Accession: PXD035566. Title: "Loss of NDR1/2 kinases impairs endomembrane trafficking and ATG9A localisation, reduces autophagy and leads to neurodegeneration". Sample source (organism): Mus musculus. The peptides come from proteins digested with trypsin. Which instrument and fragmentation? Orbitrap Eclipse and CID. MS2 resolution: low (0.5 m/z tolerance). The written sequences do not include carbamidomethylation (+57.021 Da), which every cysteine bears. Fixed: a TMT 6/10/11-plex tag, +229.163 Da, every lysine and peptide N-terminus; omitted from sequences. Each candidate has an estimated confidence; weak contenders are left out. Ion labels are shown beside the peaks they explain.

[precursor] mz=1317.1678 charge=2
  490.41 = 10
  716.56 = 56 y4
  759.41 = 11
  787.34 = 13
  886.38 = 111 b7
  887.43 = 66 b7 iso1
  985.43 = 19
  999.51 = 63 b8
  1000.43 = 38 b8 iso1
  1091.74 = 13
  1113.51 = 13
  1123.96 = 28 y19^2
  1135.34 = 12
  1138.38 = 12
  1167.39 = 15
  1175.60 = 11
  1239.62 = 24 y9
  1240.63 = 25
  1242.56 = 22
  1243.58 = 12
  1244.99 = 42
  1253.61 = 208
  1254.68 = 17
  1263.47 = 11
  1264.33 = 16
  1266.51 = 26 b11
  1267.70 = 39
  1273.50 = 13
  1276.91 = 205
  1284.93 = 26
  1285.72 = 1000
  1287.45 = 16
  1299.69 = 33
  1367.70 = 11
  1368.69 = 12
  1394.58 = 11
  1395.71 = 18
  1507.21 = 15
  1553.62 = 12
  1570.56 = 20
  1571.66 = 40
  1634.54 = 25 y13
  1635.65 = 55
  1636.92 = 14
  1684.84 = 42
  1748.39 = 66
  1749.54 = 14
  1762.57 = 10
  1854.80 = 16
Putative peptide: ASPGTQDLPGIQTGM[Oxidation]M[Oxidation]APENK (0.90)
Molecular formula: C105[13C]8H187N27[15N]2O38S2
Mass error: -1.2 ppm
Cleavages seen: 6 of 20
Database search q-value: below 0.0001
Protein match: Centrosomal protein of 170 kDa (Cep170, Q6A065)
Position in protein: 311-331
Organism: Mus musculus
Order not shown by the fragments: A1-S2, P3-D7, P9-I11, T13-A17, P18-K21